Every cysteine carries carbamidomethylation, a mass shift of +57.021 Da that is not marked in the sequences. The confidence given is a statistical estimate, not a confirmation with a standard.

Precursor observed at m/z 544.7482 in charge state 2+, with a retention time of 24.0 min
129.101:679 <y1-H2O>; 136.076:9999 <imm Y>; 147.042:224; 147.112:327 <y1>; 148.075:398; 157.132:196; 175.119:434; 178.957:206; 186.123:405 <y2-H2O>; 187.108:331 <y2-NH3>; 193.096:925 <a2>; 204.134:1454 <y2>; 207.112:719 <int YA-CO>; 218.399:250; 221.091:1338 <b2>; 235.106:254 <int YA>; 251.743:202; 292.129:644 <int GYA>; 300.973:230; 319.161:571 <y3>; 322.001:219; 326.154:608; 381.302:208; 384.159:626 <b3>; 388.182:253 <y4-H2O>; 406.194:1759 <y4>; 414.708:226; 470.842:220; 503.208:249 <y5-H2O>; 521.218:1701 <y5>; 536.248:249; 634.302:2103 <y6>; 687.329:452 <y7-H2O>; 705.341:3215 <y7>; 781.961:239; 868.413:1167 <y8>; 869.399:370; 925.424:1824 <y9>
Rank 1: YGYALDSDGK
Probability: 0.99
Other candidates: none in contention
Chemical formula: C48H69N11O18 | Share of listed intensity explained: 87% | Bond coverage: 9 of 9 | Neutral mass: 1087.482 Da | Residues whose order the peaks leave open: none

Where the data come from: Digestion of the proteins employed trypsin. Fragmentation by HCD; spectra measured on Q Exactive HF.